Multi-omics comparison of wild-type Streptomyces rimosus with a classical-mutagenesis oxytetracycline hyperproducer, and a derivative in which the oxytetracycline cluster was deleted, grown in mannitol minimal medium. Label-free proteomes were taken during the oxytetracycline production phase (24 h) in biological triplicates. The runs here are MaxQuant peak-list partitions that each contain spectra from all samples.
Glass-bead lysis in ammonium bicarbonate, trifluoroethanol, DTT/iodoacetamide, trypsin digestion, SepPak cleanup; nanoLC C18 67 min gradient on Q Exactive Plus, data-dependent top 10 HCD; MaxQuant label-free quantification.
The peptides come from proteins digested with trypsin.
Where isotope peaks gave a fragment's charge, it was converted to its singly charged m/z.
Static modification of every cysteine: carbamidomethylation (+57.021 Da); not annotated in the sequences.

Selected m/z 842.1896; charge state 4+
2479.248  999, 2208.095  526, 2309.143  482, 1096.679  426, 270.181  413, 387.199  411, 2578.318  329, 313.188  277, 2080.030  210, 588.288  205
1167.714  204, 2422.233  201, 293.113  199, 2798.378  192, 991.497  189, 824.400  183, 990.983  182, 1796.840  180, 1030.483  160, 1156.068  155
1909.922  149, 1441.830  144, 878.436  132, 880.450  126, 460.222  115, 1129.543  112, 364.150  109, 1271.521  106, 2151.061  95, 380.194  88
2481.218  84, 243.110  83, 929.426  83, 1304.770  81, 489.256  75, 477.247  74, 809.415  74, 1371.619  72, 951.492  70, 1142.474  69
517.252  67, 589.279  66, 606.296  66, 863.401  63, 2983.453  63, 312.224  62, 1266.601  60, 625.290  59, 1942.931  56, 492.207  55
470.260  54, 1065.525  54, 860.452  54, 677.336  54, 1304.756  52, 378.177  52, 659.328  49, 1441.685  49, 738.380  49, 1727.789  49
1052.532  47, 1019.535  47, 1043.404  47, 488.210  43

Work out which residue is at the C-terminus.
Arginine, symbol R.

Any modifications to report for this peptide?
Modifications to report: none.

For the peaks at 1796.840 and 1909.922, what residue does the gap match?
A residue mass of 113.084, that of leucine or isoleucine (L/I), matches the observed gap of 113.082.

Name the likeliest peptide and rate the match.
VAVIGQGYVGLTGAVALAHQGHHVTGIEQDPDR (near certain, 99%)

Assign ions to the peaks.
243.110  internal GQG
270.181  b3
387.199  y3
625.290  y11-NH3^2
863.401  y15^2
929.426  y8
990.983  y18^2
1030.483  y9
1129.543  y10
1266.601  y11
1796.840  y16
1909.922  y17
2080.030  y19
2151.061  y20
2208.095  y21
2309.143  y22
2422.233  y23
2479.248  y24
2578.318  y25
2798.378  y27
2983.453  y29